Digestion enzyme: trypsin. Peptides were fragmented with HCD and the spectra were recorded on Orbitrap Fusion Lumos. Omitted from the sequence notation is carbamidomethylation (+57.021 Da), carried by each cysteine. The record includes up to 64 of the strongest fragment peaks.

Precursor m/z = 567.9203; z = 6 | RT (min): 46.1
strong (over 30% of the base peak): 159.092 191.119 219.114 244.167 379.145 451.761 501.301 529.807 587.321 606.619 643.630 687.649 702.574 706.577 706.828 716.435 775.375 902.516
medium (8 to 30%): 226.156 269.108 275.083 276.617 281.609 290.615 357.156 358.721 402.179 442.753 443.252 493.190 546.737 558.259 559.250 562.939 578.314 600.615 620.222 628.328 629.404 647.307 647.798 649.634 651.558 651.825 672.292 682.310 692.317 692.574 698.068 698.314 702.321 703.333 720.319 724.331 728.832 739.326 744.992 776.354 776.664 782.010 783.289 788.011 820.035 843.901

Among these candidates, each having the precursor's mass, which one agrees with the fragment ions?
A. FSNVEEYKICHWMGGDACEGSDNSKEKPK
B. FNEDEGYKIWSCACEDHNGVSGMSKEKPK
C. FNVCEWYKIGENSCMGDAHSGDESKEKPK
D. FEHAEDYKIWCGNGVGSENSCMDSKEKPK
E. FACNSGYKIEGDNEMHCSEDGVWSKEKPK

FACNSGYKIEGDNEMHCSEDGVWSKEKPK, option E.

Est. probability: 0.99
Interpreted peaks: 159.09: imm(W), 191.12: a2, 219.11: b2, 226.16: y2-18, 244.17: y2, 269.11: internal MH, 275.08: internal CN, 358.72: y6^2, 379.15: b3, 442.75: y7-18^2, 443.25: y7-17^2, 451.76: y7^2, 493.19: b4, 501.30: y4, 529.81: y9^2, 562.94: y14^3, 578.31: y10-18^2, 587.32: y10^2, 606.62: y15^3, 620.22: b6-17, 629.40: y5, 649.63: y16^3, 687.65: y17^3, 716.44: y6, 744.99: y19^3, 775.38: y13^2, 783.29: b7-17, 788.01: y20^3, 843.90: y14^2, 902.52: y7